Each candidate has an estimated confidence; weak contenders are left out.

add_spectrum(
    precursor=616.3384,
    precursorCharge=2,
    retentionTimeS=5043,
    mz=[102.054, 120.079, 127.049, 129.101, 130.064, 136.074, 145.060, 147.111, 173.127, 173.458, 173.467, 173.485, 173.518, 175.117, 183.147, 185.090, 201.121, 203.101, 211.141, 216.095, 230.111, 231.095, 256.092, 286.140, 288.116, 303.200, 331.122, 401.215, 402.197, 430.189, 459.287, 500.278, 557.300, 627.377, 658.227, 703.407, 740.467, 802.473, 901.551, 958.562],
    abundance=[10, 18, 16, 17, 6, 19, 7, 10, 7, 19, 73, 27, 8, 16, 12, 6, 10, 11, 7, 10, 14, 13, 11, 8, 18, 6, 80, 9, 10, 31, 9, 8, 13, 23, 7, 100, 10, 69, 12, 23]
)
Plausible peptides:
#1 (+43.01)-TEGVVPFGVGVK, good
Formula: C56H90N14O17
Theoretical neutral mass: 1230.6608 Da
Bond coverage: 8 of 11
Source protein: Collagen alpha-3(VI) chain-like protein (ROHU_018803, A0A498NB91)
Position in protein: 767-778
Protein's organism: Labeo rohita
Neutral mass: 1230.662 Da
Peaks accounted for: 147.111 -> y1+, 303.200 -> y3+, 459.287 -> y5+, 703.407 -> y7+, 802.473 -> y8+, 958.562 -> y10+, 145.060 -> b1+, 331.122 -> b3+, 430.189 -> b4+, 129.101 -> y1-H2O+, 256.092 -> b2-H2O+, 402.197 -> a4+, 401.215 -> internal-VPFG, 557.300 -> internal-PFGVGV, 102.054 -> E immonium, 120.079 -> F immonium

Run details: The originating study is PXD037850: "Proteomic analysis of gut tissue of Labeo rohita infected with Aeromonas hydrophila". The analysed material came from Labeo rohita. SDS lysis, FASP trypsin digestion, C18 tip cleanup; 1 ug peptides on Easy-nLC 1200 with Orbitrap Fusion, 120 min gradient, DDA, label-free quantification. Digestion was done with trypsin. The measurements used Orbitrap Fusion as the mass spectrometer and HCD for fragmentation.